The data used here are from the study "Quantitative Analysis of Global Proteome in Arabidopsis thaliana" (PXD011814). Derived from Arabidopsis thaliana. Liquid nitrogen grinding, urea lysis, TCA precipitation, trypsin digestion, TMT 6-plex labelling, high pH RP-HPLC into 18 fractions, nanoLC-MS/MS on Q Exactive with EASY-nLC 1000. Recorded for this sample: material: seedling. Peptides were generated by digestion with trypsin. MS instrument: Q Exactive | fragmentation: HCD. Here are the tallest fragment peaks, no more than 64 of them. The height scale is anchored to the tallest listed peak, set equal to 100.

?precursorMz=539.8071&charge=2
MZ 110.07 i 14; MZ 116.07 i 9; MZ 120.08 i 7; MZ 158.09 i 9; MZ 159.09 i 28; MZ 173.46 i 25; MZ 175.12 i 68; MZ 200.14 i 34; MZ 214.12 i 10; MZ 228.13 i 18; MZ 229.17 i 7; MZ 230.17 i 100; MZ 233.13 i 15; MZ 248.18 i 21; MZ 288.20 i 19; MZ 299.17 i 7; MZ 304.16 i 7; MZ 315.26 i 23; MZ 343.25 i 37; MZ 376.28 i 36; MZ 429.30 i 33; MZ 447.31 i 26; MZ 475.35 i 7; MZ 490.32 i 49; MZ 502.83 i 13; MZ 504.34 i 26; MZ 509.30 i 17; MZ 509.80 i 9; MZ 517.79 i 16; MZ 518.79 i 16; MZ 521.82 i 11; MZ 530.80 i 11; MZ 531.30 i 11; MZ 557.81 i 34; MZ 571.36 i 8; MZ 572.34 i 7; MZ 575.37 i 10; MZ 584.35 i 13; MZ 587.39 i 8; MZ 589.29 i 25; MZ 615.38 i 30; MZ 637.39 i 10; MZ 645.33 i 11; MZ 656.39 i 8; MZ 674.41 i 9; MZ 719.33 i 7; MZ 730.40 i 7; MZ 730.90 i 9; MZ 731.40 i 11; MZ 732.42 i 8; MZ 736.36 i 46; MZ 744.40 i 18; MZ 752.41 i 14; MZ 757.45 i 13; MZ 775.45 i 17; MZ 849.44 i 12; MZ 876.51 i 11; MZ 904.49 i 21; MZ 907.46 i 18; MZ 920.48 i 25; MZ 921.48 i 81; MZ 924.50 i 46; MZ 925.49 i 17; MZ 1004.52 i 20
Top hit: [TMT6plex]-IFPSTER (secure)
Modified residues: a TMT 6/10/11-plex tag on the N-terminus
Calculated monoisotopic mass: 1077.6021 Da
Precursor mass error: -2.3 ppm
Cleavages seen: 5 of 6
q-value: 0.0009
Fragment ions: tag ion = 230.17; y1 = 175.12; b2 = 490.32; y6 = 736.36; b1 = 343.25; y5 = 589.29; a1 = 315.26; b6 = 904.49; b5 = 775.45; b5-H2O = 757.45; a6 = 876.51; precursor-H2O++ 13C = 531.30; precursor-H2O++ = 530.80; b4 = 674.41; y1-NH3 = 158.09; b4-H2O = 656.39; imm F = 120.08; y6-NH3 = 719.33; y2 = 304.16